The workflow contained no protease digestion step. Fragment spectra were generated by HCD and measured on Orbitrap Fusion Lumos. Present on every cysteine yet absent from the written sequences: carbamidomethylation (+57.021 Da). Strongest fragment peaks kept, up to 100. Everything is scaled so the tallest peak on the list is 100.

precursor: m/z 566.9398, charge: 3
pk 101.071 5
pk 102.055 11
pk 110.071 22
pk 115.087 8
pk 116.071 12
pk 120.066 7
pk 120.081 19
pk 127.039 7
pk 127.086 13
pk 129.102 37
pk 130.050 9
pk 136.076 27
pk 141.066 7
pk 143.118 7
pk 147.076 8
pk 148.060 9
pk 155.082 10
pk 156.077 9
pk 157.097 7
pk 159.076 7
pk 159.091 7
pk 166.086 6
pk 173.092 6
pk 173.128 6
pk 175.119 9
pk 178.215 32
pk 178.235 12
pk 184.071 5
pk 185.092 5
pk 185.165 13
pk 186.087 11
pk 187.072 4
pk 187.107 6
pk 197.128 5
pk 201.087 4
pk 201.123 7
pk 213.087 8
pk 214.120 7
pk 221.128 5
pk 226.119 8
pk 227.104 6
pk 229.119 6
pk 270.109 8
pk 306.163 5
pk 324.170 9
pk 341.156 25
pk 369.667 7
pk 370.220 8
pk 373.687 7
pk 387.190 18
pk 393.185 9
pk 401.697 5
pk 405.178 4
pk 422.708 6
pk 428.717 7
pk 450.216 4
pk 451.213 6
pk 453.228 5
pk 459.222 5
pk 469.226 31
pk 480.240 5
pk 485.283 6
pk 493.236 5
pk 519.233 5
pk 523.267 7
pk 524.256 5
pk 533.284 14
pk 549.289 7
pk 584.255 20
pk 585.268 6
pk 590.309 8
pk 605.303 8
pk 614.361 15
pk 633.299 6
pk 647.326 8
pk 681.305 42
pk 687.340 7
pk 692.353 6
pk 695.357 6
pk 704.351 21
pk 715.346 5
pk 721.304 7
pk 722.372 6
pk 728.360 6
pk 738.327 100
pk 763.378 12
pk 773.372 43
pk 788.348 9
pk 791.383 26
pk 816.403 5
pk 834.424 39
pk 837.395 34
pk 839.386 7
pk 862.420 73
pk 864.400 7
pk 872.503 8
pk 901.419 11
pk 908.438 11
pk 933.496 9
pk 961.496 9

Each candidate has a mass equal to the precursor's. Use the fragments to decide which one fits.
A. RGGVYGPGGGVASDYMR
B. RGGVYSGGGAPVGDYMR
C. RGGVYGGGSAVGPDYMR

Candidate C, RGGVYGGGSAVGPDYMR. In terms of matched b and y ions, the counts are 7 for A, 11 for B and 19 for C.

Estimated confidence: 0.99
Identified fragments: int(GP-CO) (127.086) | int(GV-CO) (129.102) | immonium Y (136.076) | int(SA-H2O) (141.066) | int(GP) (155.082) | int(GV) (157.097) | int(SA) (159.076) | y1 (175.119) | int(PD-CO) (185.092) | int(PD) (213.087) | int(GGV) (214.120) | int(GPD) (270.109) | y2 (306.163) | b7++ (324.170) | y5++ (341.156) | y6++ (369.667) | b4 (370.220) | b9-H2O++ (387.190) | b10-H2O++ (422.708) | y3-H2O (451.213) | y3 (469.226) | b5 (533.284) | y4 (584.255) | b6 (590.309) | b7 (647.326) | y5 (681.305) | b8 (704.351) | y6-NH3 (721.304) | y6 (738.327) | b9-H2O (773.372) | b9 (791.383) | a10 (834.424) | y7 (837.395) | b10 (862.420) | y8 (908.438) | a11 (933.496) | b11 (961.496)